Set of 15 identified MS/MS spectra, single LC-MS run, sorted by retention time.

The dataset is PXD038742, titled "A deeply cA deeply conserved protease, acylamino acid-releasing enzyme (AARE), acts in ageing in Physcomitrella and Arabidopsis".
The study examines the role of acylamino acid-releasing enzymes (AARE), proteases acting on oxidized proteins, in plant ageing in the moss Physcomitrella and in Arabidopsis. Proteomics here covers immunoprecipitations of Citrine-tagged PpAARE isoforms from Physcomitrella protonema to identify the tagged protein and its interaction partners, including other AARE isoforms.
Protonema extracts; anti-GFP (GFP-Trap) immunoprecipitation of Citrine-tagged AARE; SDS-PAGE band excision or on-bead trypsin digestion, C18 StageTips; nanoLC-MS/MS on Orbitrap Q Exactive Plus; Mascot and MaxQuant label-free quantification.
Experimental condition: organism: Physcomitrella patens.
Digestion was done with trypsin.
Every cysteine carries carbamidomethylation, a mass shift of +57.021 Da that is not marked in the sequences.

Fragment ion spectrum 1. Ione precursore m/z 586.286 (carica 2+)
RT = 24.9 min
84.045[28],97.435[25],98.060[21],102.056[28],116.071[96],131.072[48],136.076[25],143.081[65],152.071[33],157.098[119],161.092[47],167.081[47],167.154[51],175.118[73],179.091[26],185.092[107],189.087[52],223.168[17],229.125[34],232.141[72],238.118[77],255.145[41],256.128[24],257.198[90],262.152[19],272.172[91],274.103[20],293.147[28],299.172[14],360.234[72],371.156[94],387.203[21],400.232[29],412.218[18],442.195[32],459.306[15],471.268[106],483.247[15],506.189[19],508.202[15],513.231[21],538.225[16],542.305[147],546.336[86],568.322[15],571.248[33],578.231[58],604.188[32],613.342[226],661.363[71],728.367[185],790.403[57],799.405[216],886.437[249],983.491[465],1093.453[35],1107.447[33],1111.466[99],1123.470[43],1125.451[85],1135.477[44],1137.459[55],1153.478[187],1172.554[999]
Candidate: STPSADAAAQPR
Confidence: 90%
PTMs: none; Protein: Rho termination factor-like N-terminal domain-containing protein (LOC112276261, A0A7I4CIB6)
Assigned peaks:
983.491 → y10
886.437 → y9
613.342 → y6
799.405 → y8
728.367 → y7
542.305 → y5
471.268 → y4
371.156 → internal-PSAD
272.172 → y2
238.118 → internal-PSA-H2O
175.118 → y1
189.087 → b2
161.092 → a2
255.145 → y2-NH3
442.195 → internal-PSADA
400.232 → y3
84.045 → immonium Q-NH3
256.128 → internal-PSA
513.231 → internal-PSADAA
274.103 → internal-SAD
483.247 → y10-H2O++

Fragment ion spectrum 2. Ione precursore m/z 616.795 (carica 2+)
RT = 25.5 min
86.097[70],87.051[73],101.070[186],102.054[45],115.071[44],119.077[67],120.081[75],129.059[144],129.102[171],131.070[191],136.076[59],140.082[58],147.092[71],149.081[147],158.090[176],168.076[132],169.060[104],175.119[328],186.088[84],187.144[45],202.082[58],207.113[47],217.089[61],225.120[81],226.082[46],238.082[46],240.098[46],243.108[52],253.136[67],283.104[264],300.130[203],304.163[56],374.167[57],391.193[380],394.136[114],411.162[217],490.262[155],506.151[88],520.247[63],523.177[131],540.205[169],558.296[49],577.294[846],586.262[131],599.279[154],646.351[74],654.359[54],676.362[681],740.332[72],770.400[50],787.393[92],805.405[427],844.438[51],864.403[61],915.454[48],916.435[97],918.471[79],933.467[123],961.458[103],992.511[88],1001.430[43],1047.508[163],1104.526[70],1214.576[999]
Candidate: QGNQEVSVSER
Confidence: 99%
PTMs: none; Protein: PWWP domain-containing protein (LOC112288450, A0A2K1JUF6)
Assigned peaks:
577.294 → y5
676.362 → y6
805.405 → y7
391.193 → y3
175.119 → y1
283.104 → b3-NH3
411.162 → b4-NH3
300.130 → b3
101.070 → a1
158.090 → a2
540.205 → b5-NH3
1047.508 → y9
490.262 → y4
168.076 → b2-H2O
933.467 → y8
169.060 → b2-NH3
916.435 → y8-NH3
787.393 → y7-H2O
186.088 → b2
1104.526 → y10
374.167 → y3-NH3
304.163 → y2
243.108 → internal-NQ
915.454 → y8-H2O
102.054 → immonium E

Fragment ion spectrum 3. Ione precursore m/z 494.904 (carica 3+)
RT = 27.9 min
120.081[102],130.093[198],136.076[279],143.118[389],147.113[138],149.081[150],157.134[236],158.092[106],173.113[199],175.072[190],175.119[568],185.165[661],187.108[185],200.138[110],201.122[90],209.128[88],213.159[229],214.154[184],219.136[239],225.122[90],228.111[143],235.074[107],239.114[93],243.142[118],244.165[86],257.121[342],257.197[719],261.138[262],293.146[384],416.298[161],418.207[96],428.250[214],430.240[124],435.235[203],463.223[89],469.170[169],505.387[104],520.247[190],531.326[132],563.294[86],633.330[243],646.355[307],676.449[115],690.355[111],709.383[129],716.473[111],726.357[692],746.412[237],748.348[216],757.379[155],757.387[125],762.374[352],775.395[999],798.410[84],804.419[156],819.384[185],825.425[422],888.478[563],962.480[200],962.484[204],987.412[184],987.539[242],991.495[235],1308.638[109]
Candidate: SSSSATHVYQPYR
Confidence: 99%
PTMs: none; Protein: Beta-fructofuranosidase (LOC112283601, A0A2K1KFF0)
Assigned peaks:
726.357 → y5
175.119 → y1
825.425 → y6
136.076 → immonium Y
962.484 → y7
435.235 → y3
175.072 → b2
1308.638 → y11
158.092 → y1-NH3
418.207 → y3-NH3
563.294 → y4
Probable co-eluting peptide: VLEDDLKR/2 at m/z 494.28, with b2 213.159, y3 416.298, y4 531.326, y5 646.355, y6 775.395, y7 888.478

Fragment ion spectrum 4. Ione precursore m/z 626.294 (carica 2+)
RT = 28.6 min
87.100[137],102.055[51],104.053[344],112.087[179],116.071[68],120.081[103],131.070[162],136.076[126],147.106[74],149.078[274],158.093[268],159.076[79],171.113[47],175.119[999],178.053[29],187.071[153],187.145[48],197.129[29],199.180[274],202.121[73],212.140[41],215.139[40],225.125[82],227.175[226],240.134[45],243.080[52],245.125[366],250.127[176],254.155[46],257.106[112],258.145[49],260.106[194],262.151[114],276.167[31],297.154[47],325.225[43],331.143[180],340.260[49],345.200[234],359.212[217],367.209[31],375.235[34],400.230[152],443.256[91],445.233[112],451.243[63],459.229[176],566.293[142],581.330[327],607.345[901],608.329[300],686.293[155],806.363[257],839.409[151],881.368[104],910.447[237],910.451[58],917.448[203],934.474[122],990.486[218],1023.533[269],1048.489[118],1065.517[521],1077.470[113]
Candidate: GEMPRDVYER
Confidence: 90%
PTMs: none; Protein: Uncharacterized protein (LOC112282460, A9TM36)
Assigned peaks:
175.119 → y1
1065.517 → y8
104.053 → immonium M
158.093 → y1-NH3
917.448 → y7-NH3
112.087 → immonium R-NH3
459.229 → y7-NH3++
686.293 → b6
187.071 → b2
566.293 → y4
136.076 → immonium Y
934.474 → y7
1048.489 → y8-NH3
1077.470 → b9
159.076 → a2
102.055 → immonium E

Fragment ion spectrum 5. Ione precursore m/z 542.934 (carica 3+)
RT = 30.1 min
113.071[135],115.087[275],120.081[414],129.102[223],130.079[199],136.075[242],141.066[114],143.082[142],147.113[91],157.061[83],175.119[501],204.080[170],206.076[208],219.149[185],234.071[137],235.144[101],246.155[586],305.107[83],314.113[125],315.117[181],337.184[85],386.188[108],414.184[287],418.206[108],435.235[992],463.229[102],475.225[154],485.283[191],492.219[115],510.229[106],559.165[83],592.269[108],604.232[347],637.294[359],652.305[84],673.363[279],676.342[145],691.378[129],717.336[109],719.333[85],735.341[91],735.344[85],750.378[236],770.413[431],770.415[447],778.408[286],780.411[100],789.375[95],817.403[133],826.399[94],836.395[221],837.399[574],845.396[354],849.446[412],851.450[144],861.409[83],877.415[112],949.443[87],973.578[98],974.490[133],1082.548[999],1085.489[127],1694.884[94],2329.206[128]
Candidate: AAPSHSTPQISDPYR
Confidence: 90%
PTMs: none; Protein: Uncharacterized protein (LOC112294839, A0A2K1J4E1)
Assigned peaks:
435.235 → y3
175.119 → y1
637.294 → y5
115.087 → a2
136.075 → immonium Y
750.378 → y6
143.082 → b2
877.415 → b9
418.206 → y3-NH3
510.229 → internal-PSHST
652.305 → b7
861.409 → y7-NH3

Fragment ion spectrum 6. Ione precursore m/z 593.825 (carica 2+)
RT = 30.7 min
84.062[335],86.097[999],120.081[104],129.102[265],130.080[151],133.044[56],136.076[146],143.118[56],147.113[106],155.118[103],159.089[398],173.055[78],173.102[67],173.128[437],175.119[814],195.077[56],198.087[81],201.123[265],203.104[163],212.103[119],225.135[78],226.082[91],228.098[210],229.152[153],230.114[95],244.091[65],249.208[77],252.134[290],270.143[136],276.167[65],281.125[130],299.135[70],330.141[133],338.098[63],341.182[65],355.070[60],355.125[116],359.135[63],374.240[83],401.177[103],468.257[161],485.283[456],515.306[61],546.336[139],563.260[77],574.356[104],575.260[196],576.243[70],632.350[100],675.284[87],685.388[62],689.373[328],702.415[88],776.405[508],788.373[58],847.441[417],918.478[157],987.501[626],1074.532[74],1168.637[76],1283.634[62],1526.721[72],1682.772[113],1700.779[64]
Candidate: QNEIQTVNIK
Confidence: 90%
PTMs: none; Protein: Coatomer subunit beta' (LOC112289137, A9SAN0)
Assigned peaks:
86.097 → immonium L/I
129.102 → y1-H2O
355.125 → b3-NH3
147.113 → y1
574.356 → y5
226.082 → b2-NH3
702.415 → y6
374.240 → y3
685.388 → y6-NH3

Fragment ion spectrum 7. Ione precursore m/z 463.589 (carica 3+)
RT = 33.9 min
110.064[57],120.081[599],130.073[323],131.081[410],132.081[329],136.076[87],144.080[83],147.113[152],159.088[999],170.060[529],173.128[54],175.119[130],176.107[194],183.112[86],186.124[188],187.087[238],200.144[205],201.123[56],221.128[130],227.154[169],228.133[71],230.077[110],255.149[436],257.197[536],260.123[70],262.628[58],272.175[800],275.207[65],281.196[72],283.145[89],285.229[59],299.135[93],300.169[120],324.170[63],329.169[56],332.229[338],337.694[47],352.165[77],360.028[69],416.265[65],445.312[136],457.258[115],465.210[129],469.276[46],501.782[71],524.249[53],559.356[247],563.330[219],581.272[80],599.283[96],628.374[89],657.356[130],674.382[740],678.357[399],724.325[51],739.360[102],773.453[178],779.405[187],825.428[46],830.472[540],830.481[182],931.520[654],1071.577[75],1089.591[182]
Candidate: WISATGVDNIGKK
Confidence: 99%
PTMs: none; Protein: Ribulose bisphosphate carboxylase/oxygenase activase, chloroplastic (LOC112292188, A0A2K1JCZ6)
Assigned peaks:
272.175 → a2
674.382 → y6
931.520 → y9
830.472 → y8
257.197 → y2-H2O
332.229 → y3
559.356 → y5
1089.591 → y11
773.453 → y7
147.113 → y1
445.312 → y4
657.356 → y6-NH3
300.169 → b2
457.258 → y9-H2O++
1071.577 → y11-H2O
501.782 → y10++
260.123 → internal-SAT
275.207 → y2
337.694 → y6++

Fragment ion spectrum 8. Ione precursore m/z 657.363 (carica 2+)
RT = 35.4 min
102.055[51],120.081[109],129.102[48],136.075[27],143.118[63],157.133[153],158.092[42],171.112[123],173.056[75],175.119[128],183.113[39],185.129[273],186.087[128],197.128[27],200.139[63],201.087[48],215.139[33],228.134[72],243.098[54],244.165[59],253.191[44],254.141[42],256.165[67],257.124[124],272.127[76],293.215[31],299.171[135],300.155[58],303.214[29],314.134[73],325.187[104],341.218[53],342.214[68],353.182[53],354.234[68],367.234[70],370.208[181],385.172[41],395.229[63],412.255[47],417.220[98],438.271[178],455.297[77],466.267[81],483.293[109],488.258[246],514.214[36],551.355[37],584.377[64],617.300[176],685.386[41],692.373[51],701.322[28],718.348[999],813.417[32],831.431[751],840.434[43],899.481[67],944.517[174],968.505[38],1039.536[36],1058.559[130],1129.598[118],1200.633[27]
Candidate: LAANLITEAGANR
Confidence: 99%
PTMs: none
Assigned peaks:
718.348 → y7
831.431 → y8
185.129 → b2
488.258 → y5
370.208 → b4
617.300 → y6
944.517 → y9
157.133 → a2
299.171 → internal-ANL
1058.559 → y10
186.087 → internal-AN
175.119 → y1
257.124 → internal-AAN
1129.598 → y11
483.293 → b5
417.220 → y4
466.267 → b5-NH3
455.297 → a5
228.134 → internal-NL
342.214 → a4
256.165 → b3
200.139 → internal-NL-CO
341.218 → internal-NLI
353.182 → b4-NH3
102.055 → immonium E
201.087 → internal-EA
412.255 → internal-ANLI
158.092 → y1-NH3
215.139 → internal-IT
813.417 → y8-H2O
701.322 → y7-NH3
1200.633 → y12
197.128 → internal-IT-H2O

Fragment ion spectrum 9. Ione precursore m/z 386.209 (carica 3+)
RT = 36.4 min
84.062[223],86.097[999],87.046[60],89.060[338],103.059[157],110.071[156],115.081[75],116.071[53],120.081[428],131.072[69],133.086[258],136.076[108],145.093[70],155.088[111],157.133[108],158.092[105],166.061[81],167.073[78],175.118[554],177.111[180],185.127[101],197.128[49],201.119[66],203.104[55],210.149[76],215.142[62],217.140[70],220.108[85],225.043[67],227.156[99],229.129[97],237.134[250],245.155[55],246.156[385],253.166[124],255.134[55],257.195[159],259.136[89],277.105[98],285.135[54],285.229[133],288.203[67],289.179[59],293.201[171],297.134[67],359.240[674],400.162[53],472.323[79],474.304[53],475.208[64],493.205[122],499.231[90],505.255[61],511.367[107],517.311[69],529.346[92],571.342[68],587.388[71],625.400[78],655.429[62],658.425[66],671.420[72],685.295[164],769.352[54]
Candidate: VHFDEGLLAR
Confidence: 99%
PTMs: none; Protein: ZFYVE26-like TPR repeats domain-containing protein (LOC112295824, A0A2K1IWX3)
Assigned peaks:
86.097 → immonium L/I
359.240 → y3
175.118 → y1
120.081 → immonium F
246.156 → y2
237.134 → b2
685.295 → b6
110.071 → immonium H
157.133 → internal-LA-CO
158.092 → y1-NH3
185.127 → internal-LA
229.129 → y2-NH3
529.346 → y5
499.231 → b4
472.323 → y4
285.135 → internal-HF
400.162 → internal-HFD

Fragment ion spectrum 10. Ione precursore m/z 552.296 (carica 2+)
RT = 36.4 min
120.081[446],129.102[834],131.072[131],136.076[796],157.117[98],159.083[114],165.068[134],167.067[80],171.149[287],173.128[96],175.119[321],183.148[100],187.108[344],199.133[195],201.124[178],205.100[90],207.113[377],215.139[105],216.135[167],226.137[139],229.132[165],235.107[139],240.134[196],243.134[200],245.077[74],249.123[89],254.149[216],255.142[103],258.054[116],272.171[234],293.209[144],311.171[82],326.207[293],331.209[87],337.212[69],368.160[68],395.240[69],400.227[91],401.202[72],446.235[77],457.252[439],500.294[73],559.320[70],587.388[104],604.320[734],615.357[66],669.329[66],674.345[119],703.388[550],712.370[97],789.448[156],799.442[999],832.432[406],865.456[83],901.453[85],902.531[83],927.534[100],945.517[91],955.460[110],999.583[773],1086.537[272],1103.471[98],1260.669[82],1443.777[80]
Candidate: ASLEVFGGAPR
Confidence: 99%
PTMs: none; Protein: non-specific serine/threonine protein kinase (LOC112284749, A0A2K1KBF0)
Assigned peaks:
604.320 → y6
703.388 → y7
120.081 → immonium F
457.252 → y5
832.432 → b9
175.119 → y1
272.171 → y2
254.149 → b3-H2O
229.132 → y5++
255.142 → y2-NH3
400.227 → y4
945.517 → y9
401.202 → b4

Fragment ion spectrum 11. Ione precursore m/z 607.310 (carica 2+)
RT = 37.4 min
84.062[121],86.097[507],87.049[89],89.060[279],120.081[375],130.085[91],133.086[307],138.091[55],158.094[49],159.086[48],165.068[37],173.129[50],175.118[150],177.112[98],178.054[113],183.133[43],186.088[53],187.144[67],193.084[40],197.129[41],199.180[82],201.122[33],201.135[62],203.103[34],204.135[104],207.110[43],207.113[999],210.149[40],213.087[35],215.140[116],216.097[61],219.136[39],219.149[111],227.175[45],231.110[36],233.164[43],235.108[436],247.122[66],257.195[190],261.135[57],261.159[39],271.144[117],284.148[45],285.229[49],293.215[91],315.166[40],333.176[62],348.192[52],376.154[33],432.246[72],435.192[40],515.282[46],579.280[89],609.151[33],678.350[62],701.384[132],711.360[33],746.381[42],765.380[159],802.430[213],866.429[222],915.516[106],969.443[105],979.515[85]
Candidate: SFLTSVM[Oxidation]VEGK
Confidence: 99%
PTMs: oxidation on M7
Assigned peaks:
207.113 → a2
86.097 → immonium L/I
235.108 → b2
120.081 → immonium F
866.429 → y8
802.430 → y8-CH4SO
765.380 → y7
701.384 → y7-CH4SO
215.140 → internal-LT
915.516 → y9-CH4SO
204.135 → y2
130.085 → y1-NH3
579.280 → y5
979.515 → y9
432.246 → y4
187.144 → internal-LT-CO
678.350 → y6
333.176 → y3
348.192 → b3
515.282 → y5-CH4SO
233.164 → internal-FL-CO
197.129 → internal-LT-H2O
315.166 → y3-H2O
435.192 → internal-TSVM[Oxidation]
261.159 → internal-FL
376.154 → internal-M[Oxidation]VE

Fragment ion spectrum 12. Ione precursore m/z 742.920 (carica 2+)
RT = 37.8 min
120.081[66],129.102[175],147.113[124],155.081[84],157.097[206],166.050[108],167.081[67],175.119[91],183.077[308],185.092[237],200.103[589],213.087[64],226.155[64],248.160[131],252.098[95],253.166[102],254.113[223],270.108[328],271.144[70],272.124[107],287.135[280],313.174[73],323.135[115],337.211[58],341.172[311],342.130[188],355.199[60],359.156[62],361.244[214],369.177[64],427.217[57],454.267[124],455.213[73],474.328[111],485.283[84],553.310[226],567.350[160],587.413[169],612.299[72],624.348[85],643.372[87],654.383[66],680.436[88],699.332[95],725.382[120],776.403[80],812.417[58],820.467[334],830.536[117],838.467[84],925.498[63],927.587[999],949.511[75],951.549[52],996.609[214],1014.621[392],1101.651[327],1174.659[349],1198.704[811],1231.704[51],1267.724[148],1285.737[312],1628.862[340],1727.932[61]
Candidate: AQSPSSPSGVLILTK
Confidence: 99%
PTMs: none; Protein: Uncharacterized protein (LOC112273014, A0A2K1IVI0)
Assigned peaks:
927.587 → y9
1198.704 → y12
200.103 → b2
1014.621 → y10
270.108 → b3-NH3
1101.651 → y11
1285.737 → y13
183.077 → b2-NH3
287.135 → b3
185.092 → internal-SP
254.113 → internal-SPS-H2O
361.244 → y3
996.609 → y10-H2O
157.097 → internal-GV
129.102 → y1-H2O
587.413 → y5
567.350 → internal-PSGVLI
1267.724 → y13-H2O
248.160 → y2
147.113 → y1
454.267 → internal-PSGVL
830.536 → y8
474.328 → y4
272.124 → internal-SPS
643.372 → y13++
167.081 → internal-SP-H2O
359.156 → internal-SPSS
Probable co-eluting peptide: GPDVEVPEDLPKEPVAPPPSR/3 at m/z 742.39, with b2 155.081, y1 175.119, b4 369.177, y5 553.310, y6 624.348, y8 820.467, y9 949.511, y11 1174.659, y15 1628.862, y16 1727.932

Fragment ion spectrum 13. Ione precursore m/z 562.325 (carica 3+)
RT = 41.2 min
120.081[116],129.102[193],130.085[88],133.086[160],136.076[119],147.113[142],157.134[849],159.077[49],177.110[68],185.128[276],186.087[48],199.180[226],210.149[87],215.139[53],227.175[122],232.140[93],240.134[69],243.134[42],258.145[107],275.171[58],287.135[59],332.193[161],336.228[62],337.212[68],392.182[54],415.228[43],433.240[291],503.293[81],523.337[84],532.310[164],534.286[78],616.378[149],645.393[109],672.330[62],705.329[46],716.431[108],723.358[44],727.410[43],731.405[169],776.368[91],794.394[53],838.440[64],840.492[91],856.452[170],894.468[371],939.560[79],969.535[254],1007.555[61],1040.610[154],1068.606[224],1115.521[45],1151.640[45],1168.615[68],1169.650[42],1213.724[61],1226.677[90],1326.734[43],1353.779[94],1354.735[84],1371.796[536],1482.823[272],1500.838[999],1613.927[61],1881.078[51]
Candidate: ALEGTIRDIALVTGQK
Confidence: 99%
PTMs: none; Protein: Large ribosomal subunit protein uL5c (LOC112284592, A0A2K1L9S1)
Assigned peaks:
1500.838 → y14
157.134 → a2
1371.796 → y13
433.240 → y4
185.128 → b2
1482.823 → y14-H2O
969.535 → b9
129.102 → y1-H2O
856.452 → b8
532.310 → y5
332.193 → y3
147.113 → y1
645.393 → y6
716.431 → y7
258.145 → y2-NH3
1353.779 → b13
130.085 → y1-NH3
838.440 → b8-H2O
1213.724 → y11
1613.927 → y15
287.135 → internal-TGQ
275.171 → y2
215.139 → internal-TI
159.077 → internal-GT
186.087 → internal-GQ
415.228 → y4-H2O
243.134 → internal-LE
Probable co-eluting peptide: LLYDLITNR/2 at m/z 560.82, with b2 227.175, y4 503.293, y5 616.378, y6 731.405, y7 894.468, y8 1007.555

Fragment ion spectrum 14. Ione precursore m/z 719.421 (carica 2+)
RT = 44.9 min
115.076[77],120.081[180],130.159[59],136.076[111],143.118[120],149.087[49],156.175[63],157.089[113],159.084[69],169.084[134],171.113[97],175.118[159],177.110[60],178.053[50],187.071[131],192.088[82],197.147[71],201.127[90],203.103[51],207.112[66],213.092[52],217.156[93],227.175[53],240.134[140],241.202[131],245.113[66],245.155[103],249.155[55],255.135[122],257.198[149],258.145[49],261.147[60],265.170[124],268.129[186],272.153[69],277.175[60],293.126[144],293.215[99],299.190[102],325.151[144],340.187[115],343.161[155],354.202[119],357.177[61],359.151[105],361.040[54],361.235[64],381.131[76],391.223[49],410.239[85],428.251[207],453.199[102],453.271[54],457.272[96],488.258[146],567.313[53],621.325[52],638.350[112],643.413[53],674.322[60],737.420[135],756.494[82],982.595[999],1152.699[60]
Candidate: EGVGIPEILNAVVK
Confidence: 90%
PTMs: none
Assigned peaks:
982.595 → y9
268.129 → b3-H2O
343.161 → b4
325.151 → b4-H2O
187.071 → b2
340.187 → internal-IPE
638.350 → internal-PEILNA
756.494 → y7
1152.699 → y11
453.271 → internal-IPEI
643.413 → y6
567.313 → internal-PEILN
258.145 → a3

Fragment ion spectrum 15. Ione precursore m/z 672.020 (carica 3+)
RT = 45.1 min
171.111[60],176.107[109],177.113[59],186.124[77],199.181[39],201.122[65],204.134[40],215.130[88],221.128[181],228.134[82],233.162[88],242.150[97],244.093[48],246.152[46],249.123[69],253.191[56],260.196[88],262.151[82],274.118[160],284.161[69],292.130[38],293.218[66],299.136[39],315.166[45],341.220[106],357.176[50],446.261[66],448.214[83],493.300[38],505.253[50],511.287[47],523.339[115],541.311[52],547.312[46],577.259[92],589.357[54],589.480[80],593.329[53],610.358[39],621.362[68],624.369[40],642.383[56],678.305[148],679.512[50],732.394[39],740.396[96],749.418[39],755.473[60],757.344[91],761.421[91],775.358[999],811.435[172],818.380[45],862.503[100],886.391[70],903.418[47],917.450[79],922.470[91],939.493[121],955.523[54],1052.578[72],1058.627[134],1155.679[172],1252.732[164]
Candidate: STLLNLLAGDLQPTEGESR
Confidence: 90%
PTMs: none
Assigned peaks:
775.358 → y7
678.305 → y6
341.220 → internal-LLN
242.150 → internal-LAG
577.259 → y5
757.344 → y7-H2O
448.214 → y4
262.151 → y2
886.391 → y8-NH3
284.161 → b3-H2O
755.473 → b7
642.383 → b6
357.176 → internal-DLQ
244.093 → internal-AGD
511.287 → b5-H2O
903.418 → y8
624.369 → b6-H2O
Probable co-eluting peptide: FTDVGKLPPPVLQFVDLK/3 at m/z 671.72, with b2 249.123, y2 260.196, y5 621.362, y6 749.418, b7 761.421, y7 862.503, b9 955.523, b10 1052.578, y9 1058.627, y10 1155.679, y11 1252.732